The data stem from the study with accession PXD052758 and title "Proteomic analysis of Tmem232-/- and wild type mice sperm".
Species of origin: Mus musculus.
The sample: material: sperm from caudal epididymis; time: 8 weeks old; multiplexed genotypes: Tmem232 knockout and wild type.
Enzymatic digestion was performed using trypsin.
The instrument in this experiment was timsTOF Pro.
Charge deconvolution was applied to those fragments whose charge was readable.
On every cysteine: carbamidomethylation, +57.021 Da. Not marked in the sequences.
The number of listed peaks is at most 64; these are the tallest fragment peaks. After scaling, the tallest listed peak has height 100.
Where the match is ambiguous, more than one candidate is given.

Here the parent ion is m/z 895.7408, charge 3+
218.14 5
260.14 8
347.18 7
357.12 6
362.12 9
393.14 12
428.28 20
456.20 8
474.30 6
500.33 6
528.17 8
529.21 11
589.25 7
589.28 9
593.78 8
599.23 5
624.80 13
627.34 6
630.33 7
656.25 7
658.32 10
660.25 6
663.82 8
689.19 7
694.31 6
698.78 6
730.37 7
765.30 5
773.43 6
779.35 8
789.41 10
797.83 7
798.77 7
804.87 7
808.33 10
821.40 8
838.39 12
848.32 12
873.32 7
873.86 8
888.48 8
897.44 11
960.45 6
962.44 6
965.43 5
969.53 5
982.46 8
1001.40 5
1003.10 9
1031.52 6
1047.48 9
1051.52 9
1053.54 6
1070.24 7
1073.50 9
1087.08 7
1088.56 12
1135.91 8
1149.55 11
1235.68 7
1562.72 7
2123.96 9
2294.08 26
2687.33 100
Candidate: DYNPGSMTIVSNASCTTNCLAPLAK
Confidence in the match: weak, 60%
Neutral mass: 2684.201 Da
Fragment ions:
218.14 y2
393.14 b3
428.28 y4
529.21 b5-H2O
624.80 y11++
765.30 b7
848.32 b8-H2O
969.53 y9-H2O
1088.56 y10